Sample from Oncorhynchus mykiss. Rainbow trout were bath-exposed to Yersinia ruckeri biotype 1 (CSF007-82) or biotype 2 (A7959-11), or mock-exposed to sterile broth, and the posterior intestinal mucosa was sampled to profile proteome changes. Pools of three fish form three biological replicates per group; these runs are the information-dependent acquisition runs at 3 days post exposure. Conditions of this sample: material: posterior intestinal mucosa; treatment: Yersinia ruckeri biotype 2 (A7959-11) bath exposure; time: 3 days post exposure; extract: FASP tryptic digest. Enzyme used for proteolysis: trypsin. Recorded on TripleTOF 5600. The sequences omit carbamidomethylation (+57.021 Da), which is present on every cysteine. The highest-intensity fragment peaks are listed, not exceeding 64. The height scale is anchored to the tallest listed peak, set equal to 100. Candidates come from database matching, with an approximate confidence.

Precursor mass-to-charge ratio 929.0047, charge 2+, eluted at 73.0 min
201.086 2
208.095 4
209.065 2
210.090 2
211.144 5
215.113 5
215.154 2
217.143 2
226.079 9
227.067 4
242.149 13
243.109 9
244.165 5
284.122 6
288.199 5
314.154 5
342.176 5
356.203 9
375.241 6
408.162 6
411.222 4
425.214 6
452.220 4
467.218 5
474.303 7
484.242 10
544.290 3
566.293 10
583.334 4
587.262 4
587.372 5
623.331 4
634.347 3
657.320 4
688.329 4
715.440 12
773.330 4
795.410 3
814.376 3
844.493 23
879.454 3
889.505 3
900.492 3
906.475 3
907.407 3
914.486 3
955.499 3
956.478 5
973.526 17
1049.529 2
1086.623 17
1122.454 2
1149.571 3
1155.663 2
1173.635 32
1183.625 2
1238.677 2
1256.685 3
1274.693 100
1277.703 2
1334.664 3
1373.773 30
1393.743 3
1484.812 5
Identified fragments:
m/z 288.199: y2 +LR
m/z 375.241: y3 +S
m/z 474.303: y4 +V
m/z 715.440: y6 +QL
m/z 844.493: y7 +E
m/z 973.526: y8 +E
m/z 1086.623: y9 +L
m/z 1173.635: y10 +S
m/z 1274.693: y11 +T
m/z 1373.773: y12 +V
m/z 242.149: b2 +LQ
m/z 484.242: b4 +NQ
m/z 1256.685: y11-H2O
m/z 1484.812: y13-NH3
m/z 467.218: b4-NH3
m/z 566.293: b5-NH3
m/z 215.113: internal-QN-CO
m/z 243.109: internal-QN
m/z 342.176: internal-NQV
Peptide call: LQNQVTSLEEQLVSLR
Assignment confidence: 99%
Theoretical neutral mass: 1856.0003 Da; Precursor error: -3.0 ppm; Explained intensity: 65%; Bonds covered: 11 of 15; Observed mass: 1855.995 Da; Order not shown by the fragments: L1-Q2, N3-Q4, Q11-L12, L15-R16